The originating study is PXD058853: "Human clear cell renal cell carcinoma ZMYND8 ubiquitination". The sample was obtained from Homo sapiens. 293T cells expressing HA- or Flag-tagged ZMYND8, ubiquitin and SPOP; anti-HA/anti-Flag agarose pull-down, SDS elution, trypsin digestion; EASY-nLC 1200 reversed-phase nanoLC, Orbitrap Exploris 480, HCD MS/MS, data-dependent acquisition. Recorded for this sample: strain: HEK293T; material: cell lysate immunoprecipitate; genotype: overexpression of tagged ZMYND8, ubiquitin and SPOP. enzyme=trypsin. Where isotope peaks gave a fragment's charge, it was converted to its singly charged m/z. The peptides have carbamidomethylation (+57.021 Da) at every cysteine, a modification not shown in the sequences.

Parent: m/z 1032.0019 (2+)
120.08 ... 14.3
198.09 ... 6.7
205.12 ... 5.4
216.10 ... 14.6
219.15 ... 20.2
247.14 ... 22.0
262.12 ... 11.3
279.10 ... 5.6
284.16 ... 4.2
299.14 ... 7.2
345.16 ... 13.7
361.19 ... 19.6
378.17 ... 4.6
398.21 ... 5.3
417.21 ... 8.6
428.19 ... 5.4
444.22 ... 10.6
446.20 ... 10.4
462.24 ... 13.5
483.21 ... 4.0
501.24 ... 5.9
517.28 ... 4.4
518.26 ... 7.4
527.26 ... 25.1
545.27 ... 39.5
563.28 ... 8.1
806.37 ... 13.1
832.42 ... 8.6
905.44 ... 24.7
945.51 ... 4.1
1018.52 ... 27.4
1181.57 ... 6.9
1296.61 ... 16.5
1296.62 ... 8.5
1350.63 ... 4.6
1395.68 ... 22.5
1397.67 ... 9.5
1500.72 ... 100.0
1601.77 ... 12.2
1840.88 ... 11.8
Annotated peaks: 205.12 y2 +VS, 483.21 y4 +YD, 832.42 y7 +HVI, 945.51 y8 +L, 1500.72 y13, 1601.77 y14 +T, 247.14 b2 +VF, 361.19 b3 +N, 462.24 b4 +T, 563.28 b5 +T, 444.22 b4-18, 545.27 b5-18, 1350.63 b12-18, 1840.88 b16-18, 219.15 a2, 198.09 NT-18 internal, 216.10 NT internal, 262.12 FN internal, 279.10 YD internal, 378.17 YDV internal, 120.08 imm F
Match: VFNTTPDDLDLHVIYDVS
Conf.: 90%
Molecular formula: C93H139N21O32
Theoretical neutral mass: 2061.9895 Da
Precursor mass error: -0.1 ppm
Bonds covered: 8 of 17
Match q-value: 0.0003
Source protein: RNA-splicing ligase RtcB homolog (RTCB, Q9Y3I0)
Residues: 335-352
Species: Homo sapiens
Measured neutral mass: 2061.989 Da
Specificity: one end was not made by the enzyme